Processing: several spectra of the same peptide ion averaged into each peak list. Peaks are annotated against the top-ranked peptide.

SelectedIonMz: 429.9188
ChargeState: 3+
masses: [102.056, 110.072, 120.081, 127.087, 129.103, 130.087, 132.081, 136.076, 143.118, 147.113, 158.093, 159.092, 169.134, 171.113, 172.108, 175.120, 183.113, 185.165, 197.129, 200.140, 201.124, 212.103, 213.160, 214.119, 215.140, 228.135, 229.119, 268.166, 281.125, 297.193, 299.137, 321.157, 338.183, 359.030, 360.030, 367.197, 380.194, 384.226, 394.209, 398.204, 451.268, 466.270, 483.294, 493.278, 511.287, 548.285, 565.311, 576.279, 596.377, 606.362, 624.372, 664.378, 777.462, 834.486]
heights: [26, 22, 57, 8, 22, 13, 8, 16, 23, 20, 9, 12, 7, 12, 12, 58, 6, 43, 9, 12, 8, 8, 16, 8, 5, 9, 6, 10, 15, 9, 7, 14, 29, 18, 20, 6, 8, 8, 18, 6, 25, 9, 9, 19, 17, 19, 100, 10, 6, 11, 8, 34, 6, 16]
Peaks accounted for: 175.12 (y_1+ +R) | 338.18 (y_2+ +Y) | 451.27 (y_3+ +L) | 565.31 (y_4+ +N) | 664.38 (y_5+ +V) | 777.46 (y_6+ +L) | 834.49 (y_7+ +G) | 466.27 (y_8++ +P) | 213.16 (b_2+ +VL) | 511.29 (b_6+) | 624.37 (b_7+ +L) | 158.09 (y_1-NH3+) | 321.16 (y_2-NH3+) | 548.29 (y_4-NH3+) | 493.28 (b_6-H2O+) | 606.36 (b_7-H2O+) | 185.17 (a_2+) | 483.29 (a_6+) | 596.38 (a_7+) | 143.12 (int(GL-CO)) | 171.11 (int(GL)) | 183.11 (int(LS-H2O)) | 200.14 (int(NL-CO)) | 201.12 (int(LS)) | 212.10 (int(GPG)) | 214.12 (int(VN)) | 228.14 (int(NL)) | 268.17 (int(PGL)) | 299.14 (int(SGPG)) | 384.23 (int(GLVN)) | 136.08 (immonium Y)
Candidate peptides:
1. VLSGPGLVNLYR (confidence 99%)
Mods: none
Chemical formula: C59H98N16O16
Explained intensity: 63%
Cleavages seen: 9 of 11
Organism: Escherichia coli

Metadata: Origin (species): Escherichia coli. The experiment used HCD for fragmentation.